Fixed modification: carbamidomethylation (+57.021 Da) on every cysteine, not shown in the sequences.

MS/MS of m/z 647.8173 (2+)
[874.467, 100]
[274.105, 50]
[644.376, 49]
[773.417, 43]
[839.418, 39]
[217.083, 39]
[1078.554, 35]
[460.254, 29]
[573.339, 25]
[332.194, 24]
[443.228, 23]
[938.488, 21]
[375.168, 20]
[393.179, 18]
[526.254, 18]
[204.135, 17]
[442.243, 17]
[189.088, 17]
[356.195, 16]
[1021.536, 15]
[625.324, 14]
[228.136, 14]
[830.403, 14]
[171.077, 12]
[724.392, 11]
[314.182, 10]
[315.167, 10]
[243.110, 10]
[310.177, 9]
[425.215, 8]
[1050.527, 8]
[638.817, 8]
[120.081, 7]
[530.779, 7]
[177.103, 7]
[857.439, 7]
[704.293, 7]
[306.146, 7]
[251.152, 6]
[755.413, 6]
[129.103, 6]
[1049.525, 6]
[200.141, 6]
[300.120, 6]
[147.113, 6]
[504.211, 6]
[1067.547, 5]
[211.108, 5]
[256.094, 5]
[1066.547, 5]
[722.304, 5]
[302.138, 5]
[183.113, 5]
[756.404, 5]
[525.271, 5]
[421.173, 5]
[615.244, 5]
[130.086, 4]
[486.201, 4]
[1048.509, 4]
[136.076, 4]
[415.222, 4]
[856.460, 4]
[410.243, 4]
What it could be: {"TDGFTEAIQQGK": "99%"}
Modifications: none
Elemental formula: C55H87N15O21
Explained intensity: 68%
Cleavages seen: 10 of 11
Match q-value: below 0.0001
From protein: Heterogeneous nuclear ribonucleoprotein K homolog (hrpk-1, P91277)
Position in protein: 38-49
Species: Caenorhabditis elegans
Measured neutral mass: 1293.620 Da
Order not shown by the fragments: T1-D2
Fragment annotation: 874.467 = y8, 274.105 = b3, 644.376 = y6, 773.417 = y7, 217.083 = b2, 1078.554 = y10, 460.254 = y4, 573.339 = y5, 332.194 = y3, 443.228 = y4-17, 393.179 = a4, 204.135 = y2, 442.243 = y4-18, 189.088 = a2, 1021.536 = y9, 314.182 = y6-17^2, 315.167 = y3-17, 638.817 = prec-18^2, 120.081 = imm. F, 530.779 = y10-18^2, 857.439 = y8-17, 704.293 = b7-18, 306.146 = internal-GFT, 755.413 = y7-18, 129.103 = y1-18, 147.113 = y1, 504.211 = b5-18, 256.094 = b3-18, 722.304 = b7, 302.138 = internal-TEA, 421.173 = b4, 130.086 = y1-17, 415.222 = internal-TEAI, 856.460 = y8-18
Likely also present: LNQVNVVSEYK, charge 2, m/z 646.85; its peaks: 228.136 = b2, 310.177 = y2, 356.195 = b3, 526.254 = y4, 625.324 = y5, 724.392 = y6

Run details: The sample is from Caenorhabditis elegans. Experimental condition: material: whole body; genotype: wild type; treatment: Pseudomonas lurida MYb11; time: 12 h post L4 (young adult); medium: peptone-free medium plates. The proteins underwent trypsin digestion. How were the spectra acquired? On Orbitrap Fusion Lumos, using HCD.